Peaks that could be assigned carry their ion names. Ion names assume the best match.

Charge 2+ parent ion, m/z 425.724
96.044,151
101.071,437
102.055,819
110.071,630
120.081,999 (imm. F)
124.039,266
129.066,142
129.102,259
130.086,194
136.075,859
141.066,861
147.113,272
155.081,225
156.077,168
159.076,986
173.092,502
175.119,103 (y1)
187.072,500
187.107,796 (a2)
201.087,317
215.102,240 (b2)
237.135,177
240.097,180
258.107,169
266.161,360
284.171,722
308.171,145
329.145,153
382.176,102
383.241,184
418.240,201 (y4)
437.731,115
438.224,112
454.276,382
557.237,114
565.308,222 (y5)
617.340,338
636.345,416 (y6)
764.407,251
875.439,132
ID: DVAFATAR
Probability: 99%
Lower-ranked matches: none
Mods: none
Elemental formula: C37H59N11O12
Source protein: Carboxymuconolactone decarboxylase-like domain-containing protein (Rmet_3440, Q1LHR4)
Observed mass: 849.433 Da
Order not fixed by the main ion series: D1-V2, A5-A7

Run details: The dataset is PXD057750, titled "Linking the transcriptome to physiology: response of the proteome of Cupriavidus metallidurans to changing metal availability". Material from Cupriavidus metallidurans CH34 was analysed. Proteins were proteolysed with trypsin. Fragmentation by HCD; spectra measured on Orbitrap Exploris 480.